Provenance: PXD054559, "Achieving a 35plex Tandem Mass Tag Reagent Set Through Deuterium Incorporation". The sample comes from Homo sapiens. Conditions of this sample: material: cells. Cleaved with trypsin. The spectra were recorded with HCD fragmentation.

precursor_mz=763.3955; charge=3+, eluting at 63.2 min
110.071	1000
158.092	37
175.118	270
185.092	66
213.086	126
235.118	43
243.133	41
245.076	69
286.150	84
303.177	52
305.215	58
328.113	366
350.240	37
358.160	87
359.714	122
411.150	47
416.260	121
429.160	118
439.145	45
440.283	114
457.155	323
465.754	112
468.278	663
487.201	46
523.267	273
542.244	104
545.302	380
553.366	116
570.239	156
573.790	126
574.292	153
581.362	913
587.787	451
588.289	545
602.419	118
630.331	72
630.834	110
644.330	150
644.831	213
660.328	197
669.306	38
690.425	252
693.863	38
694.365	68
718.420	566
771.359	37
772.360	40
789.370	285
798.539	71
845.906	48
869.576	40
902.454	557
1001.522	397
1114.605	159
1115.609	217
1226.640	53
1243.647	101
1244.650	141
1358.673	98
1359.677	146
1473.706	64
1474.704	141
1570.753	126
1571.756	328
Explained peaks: 110.071 imm H; 581.362 b2; 468.278 b1; 718.420 b3; 902.454 y7; 588.289 b7++ iso1; 587.787 b7++; 1001.522 y8; 545.302 y4; 328.113 internal-PDD; 457.155 internal-PDDE; 789.370 y6; 523.267 b6++; 175.118 y1; 690.425 a3; 1115.609 y9 iso1; 644.831 b8++ iso1; 660.328 y5; 1114.605 y9; 570.239 internal-PDDEL; 644.330 b8++; 1359.677 y11 iso1; 1244.650 y10 iso1; 213.086 internal-PD; 1570.753 y13; 359.714 b3++; 416.260 y3; 553.366 a2; 440.283 a1; 465.754 b5++; 1243.647 y10; 1358.673 y11; 358.160 internal-DEL; 286.150 y2-NH3; 245.076 internal-DE; 185.092 internal-PD-CO; 1473.706 y12; 305.215 cleaved tag; 303.177 y2; 845.906 y14-NH3++; 487.201 internal-LEDE; 235.118 internal-HP; 243.133 internal-EL; 669.306 internal-PDDELV; 693.863 b9++; 158.092 y1-NH3; 771.359 y6-H2O
Peptide call: [TMTpro]-YIHPDDELVLEDELQR
Certainty: 0.99
PTMs: a TMTpro tag on the N-terminus; Theoretical neutral mass: 2287.1657 Da; Intensity explained: 86%; Cleavages seen: 15 of 15; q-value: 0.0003; Protein's organism: Homo sapiens; Precursor neutral mass: 2287.165 Da; Residues whose order the peaks leave open: none